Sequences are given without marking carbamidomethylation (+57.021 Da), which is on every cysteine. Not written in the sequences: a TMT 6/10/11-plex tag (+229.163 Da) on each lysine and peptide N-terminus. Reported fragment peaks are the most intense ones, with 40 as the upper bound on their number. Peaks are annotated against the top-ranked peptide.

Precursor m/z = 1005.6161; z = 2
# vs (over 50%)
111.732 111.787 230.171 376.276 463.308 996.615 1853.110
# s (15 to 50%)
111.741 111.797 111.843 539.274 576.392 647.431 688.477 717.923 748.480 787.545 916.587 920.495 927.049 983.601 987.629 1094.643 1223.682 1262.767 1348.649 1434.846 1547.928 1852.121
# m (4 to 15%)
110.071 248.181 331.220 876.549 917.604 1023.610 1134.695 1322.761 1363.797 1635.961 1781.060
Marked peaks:
- 230.171: tag ion
- 331.220: b1
- 376.276: y1
- 463.308: y2
- 576.392: y3
- 647.431: y4
- 688.477: b2
- 717.923: b9^2
- 748.480: y5
- 787.545: b3
- 876.549: y6
- 916.587: b4
- 987.629: b5
- 996.615: prec-18^2
- 1023.610: y7
- 1094.643: y8
- 1134.695: b6
- 1223.682: y9
- 1262.767: b7
- 1322.761: y10
- 1363.797: b8
- 1434.846: b9
- 1547.928: b10
Possible sequences:
1) TKVEAFQTAISK, 99%
Modifications: only the fixed ones
Elemental formula: C83[13C]12H159N18[15N]3O25
Theoretical neutral mass: 2009.2130 Da
Mass error: +2.3 ppm
Intensity explained: 58%
Bond coverage: 11 of 11
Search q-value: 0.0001
Measured neutral mass: 2009.218 Da

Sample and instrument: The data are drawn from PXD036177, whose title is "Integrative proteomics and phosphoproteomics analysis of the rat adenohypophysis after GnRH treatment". Source organism: Rattus norvegicus. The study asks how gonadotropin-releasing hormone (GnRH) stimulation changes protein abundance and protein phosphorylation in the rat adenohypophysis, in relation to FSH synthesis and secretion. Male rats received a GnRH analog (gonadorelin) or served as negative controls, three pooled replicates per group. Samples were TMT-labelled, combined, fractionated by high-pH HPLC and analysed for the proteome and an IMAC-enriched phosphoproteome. Sample details: material: adenohypophysis; multiplexed conditions: negative control and GnRH (gonadorelin) treated. Proteins were subjected to digestion with trypsin. The mass spectrometer used was Q Exactive HF, with HCD as the fragmentation method.